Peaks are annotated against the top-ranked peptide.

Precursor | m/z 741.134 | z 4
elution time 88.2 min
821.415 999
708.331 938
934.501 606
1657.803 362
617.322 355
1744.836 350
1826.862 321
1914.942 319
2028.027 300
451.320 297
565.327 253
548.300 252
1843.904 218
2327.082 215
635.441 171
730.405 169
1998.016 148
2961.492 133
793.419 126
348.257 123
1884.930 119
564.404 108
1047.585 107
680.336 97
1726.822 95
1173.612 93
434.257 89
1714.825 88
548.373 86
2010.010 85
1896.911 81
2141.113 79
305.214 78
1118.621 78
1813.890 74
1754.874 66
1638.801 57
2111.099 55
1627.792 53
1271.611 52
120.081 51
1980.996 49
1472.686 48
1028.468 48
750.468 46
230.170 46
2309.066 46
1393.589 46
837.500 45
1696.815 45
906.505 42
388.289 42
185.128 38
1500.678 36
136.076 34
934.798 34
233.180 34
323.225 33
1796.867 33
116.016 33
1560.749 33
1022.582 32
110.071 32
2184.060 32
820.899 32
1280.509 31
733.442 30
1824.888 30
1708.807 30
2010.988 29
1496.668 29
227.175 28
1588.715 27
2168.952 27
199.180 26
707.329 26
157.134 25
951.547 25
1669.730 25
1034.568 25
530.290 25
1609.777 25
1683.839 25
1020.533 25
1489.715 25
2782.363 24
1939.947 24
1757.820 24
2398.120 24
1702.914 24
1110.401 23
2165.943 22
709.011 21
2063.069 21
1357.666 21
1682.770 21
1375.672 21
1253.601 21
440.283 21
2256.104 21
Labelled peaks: 157.13 int. LA-28; 185.13 int. LA; 199.18 int. LI-28; 227.18 int. LI; 305.21 tag ion; 434.26 b1; 451.32 y1; 530.29 b2-18; 548.30 b2; 564.40 y2; 635.44 y3; 680.34 a3; 708.33 b3; 733.44 y4-17; 750.47 y4; 793.42 a4; 820.90 y13-17(2+); 821.42 b4; 837.50 y5; 906.51 a5; 934.50 b5; 951.55 y6; 1022.58 y7; 1047.59 b6; 1118.62 b7; 1271.61 y9-17; 1357.67 y10-18; 1375.67 y10; 1472.69 y11-17; 1489.72 y11; 1560.75 y12; 1657.80 y13; 1726.82 y14-18; 1744.84 y14; 1826.86 b14; 1843.90 y15; 1914.94 y16; 1939.95 b15; 2010.01 y17-18; 2010.99 b16; 2028.03 y17; 2141.11 y18; 2309.07 b19-18; 2327.08 b19; 2398.12 b20
Match: [+304.2071]-ENC[+57.0215]LILAVSPANSDLANSDALK[+304.2071], carrying a calcium ion in place of two protons (+37.947 Da) at an undetermined site (90%)
Neutral mass: 2960.507 Da

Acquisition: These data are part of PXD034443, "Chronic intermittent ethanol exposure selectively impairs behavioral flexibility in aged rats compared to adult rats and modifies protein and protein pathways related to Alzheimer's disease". The sample under study is from Rattus norvegicus. Sample conditions: material: hippocampus; time: aged (70 weeks old at start); tmt mix: ethanol gavage and water gavage rats; fraction: 1. Proteins were cut into peptides with trypsin. Tandem mass spectra were obtained on Q Exactive HF.